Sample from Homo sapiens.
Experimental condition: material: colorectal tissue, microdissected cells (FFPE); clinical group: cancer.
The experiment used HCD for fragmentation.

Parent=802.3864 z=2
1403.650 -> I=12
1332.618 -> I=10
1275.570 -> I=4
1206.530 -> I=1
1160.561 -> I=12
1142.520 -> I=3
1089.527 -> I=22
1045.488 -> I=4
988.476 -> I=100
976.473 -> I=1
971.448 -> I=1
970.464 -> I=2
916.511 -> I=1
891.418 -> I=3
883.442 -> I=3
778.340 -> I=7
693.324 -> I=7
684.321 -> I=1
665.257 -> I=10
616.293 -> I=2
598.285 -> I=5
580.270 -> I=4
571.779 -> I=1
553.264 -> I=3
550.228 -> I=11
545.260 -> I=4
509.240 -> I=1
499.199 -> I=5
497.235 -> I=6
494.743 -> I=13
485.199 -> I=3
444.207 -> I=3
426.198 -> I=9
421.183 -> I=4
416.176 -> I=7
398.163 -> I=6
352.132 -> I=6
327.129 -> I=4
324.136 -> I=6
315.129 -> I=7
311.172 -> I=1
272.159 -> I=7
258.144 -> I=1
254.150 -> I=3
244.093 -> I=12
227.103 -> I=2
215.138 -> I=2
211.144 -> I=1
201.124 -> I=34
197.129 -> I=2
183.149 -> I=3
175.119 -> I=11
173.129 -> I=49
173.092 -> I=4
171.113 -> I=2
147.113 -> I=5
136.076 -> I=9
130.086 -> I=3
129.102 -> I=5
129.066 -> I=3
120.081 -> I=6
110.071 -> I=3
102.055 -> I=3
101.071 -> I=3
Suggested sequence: SIAGDATPLLDEMDR
Confidence: confident
Could also be: none
Modifications: none
Explained intensity: 79%
From protein: Transcription elongation factor SPT6 (SUPT6H, Q7KZ85)
Species: Homo sapiens
Observed mass: 1602.758 Da
Order not fixed by the main ion series: S1-I2, G4-D5, M13-D14
Labelled peaks: {"101.071": "internal AG-CO", "102.055": "Imm-E", "129.066": "internal AG", "173.092": "internal AT", "173.129": "a2", "175.119": "y1", "183.149": "internal PL-CO", "201.124": "b2", "211.144": "internal PL", "244.093": "internal AGD", "254.150": "b3-H2O", "272.159": "b3", "311.172": "b4-H2O", "315.129": "internal AGDA", "421.183": "y3", "426.198": "b5-H2O", "444.207": "b5", "494.743": "y8^2+", "497.235": "b6-H2O", "545.260": "y9^2+", "550.228": "y4", "571.779": "y10-H2O^2+", "598.285": "b7-H2O", "616.293": "b7", "665.257": "y5", "693.324": "y13-H2O^2+", "778.340": "y6", "891.418": "y7", "970.464": "y8-H2O", "971.448": "y8-NH3", "988.476": "y8", "1089.527": "y9", "1160.561": "y10", "1332.618": "y12", "1403.650": "y13"}